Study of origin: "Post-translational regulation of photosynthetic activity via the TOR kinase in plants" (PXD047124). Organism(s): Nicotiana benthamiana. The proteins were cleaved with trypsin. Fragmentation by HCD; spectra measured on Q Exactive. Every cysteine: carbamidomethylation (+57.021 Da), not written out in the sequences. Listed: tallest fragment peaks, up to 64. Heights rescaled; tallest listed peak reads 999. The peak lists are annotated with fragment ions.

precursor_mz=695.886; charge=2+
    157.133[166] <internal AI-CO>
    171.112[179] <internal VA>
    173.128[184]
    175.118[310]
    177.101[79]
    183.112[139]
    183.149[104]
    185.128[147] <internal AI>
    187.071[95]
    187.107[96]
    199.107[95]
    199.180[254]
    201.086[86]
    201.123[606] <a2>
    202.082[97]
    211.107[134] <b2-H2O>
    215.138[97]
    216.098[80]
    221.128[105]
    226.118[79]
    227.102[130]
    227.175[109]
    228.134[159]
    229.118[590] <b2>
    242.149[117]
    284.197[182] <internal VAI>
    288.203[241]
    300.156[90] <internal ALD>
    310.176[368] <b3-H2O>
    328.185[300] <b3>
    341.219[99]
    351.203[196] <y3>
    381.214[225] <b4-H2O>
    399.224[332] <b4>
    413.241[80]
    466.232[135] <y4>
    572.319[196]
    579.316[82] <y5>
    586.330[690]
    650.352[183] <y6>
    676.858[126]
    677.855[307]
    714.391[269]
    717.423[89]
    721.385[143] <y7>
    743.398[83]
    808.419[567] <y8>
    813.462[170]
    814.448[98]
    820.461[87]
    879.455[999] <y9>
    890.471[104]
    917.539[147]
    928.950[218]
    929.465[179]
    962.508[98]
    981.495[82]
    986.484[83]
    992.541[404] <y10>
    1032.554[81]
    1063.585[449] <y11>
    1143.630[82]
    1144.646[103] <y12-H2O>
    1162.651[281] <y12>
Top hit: EVVAIASAALDGFK (almost certain)
Calculated mass: 1389.7504 Da; Cleavages seen: 10 of 13; Measured neutral mass: 1389.757 Da; Stretches of unproven order: E1-V2, G12-K14